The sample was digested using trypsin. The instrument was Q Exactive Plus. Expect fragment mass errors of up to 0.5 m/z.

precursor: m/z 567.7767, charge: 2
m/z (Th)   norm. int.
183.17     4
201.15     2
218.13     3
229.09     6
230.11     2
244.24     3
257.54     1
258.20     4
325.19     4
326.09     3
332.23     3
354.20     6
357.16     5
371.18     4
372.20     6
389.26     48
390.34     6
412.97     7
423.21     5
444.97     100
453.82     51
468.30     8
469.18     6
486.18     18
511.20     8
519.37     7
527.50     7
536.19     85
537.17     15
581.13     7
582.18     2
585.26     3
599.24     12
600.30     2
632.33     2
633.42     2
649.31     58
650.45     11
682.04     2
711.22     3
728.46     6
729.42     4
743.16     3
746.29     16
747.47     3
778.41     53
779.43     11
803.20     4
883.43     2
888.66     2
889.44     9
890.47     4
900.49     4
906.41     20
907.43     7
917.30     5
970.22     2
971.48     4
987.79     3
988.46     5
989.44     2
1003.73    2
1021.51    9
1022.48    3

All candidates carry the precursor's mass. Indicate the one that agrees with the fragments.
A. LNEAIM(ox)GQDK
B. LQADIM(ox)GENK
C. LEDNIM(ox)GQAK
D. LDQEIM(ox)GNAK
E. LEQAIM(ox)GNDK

Choice D (LDQEIM(ox)GNAK).

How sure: 0.99
Fragment matches: y2 at 218.13 | b2 at 229.09 | y6^2 at 325.19 | y3 at 332.23 | b3 at 357.16 | y4-18 at 371.18 | y4-17 at 372.20 | y4 at 389.26 | y4 isotope at 390.34 | y8^2 at 453.82 | b4-18 at 468.30 | b4 at 486.18 | y9^2 at 511.20 | y5 at 536.19 | y5 isotope at 537.17 | b5 at 599.24 | b5 isotope at 600.30 | y6 at 649.31 | y6 isotope at 650.45 | b6 at 746.29 | b6 isotope at 747.47 | y7 at 778.41 | y7 isotope at 779.43 | b7 at 803.20 | y8-17 or a8 at 889.44 | y8 at 906.41 | y8 isotope at 907.43 | b8 at 917.30 | b9-17 at 971.48 | b9 at 988.46 | b9 isotope at 989.44 | y9 at 1021.51 | y9 isotope at 1022.48